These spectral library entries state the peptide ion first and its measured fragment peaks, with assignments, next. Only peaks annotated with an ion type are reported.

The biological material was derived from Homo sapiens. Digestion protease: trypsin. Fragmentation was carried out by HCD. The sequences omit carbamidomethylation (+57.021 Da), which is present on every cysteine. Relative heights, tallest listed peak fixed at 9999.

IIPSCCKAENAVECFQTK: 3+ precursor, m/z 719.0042
1) 965.439 (1907) [y8-NH3]
2) 964.917 (2430) [y16++]
3) 872.886 (888) [y14++]
4) 812.357 (5195) [y6]
5) 794.360 (1271) [y6-H2O]
6) 683.316 (3396) [y5]
7) 643.616 (941) [y16+++]
8) 565.209 (847) [internal-ECFQ]
9) 523.289 (1390) [y4]
10) 505.156 (1622) [internal-PSCC]
11) 436.163 (1204) [internal-CFQ]
12) 376.219 (1518) [y3]
13) 359.192 (1190) [y3-NH3]
14) 358.209 (1119) [y3-H2O]
15) 345.124 (928) [internal-PSC]
16) 327.111 (1176) [internal-PSC-H2O]
17) 248.160 (1634) [y2]
18) 227.175 (1922) [b2]
19) 199.180 (9999) [a2]
20) 147.112 (1249) [y1]
21) 133.043 (646) [Imm-C(cam)]
22) 130.086 (565) [y1-NH3]
23) 129.102 (1468) [y1-H2O]
P(correct): 99%

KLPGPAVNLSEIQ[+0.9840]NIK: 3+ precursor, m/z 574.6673
1) 1059.579 (1299) [y9]
2) 1042.555 (870) [y9-NH3]
3) 945.534 (989) [y8]
4) 832.447 (9999) [y7]
5) 777.459 (6264) [b8]
6) 745.414 (5693) [y6]
7) 740.907 (939) [y14++]
8) 663.420 (3015) [b7]
9) 616.370 (3950) [y5]
10) 564.355 (3498) [b6]
11) 536.283 (712) [internal-PGPAVN]
12) 503.285 (1468) [y4]
13) 422.242 (4155) [internal-PGPAV]
14) 374.243 (1401) [y3]
15) 323.173 (2927) [internal-PGPA]
16) 282.680 (586) [b6++]
17) 242.188 (1256) [b2]
18) 224.177 (861) [b2-H2O]
19) 155.082 (506) [internal-PG]
20) 147.113 (641) [y1]
21) 129.103 (7450) [y1-H2O]
P(correct): 98%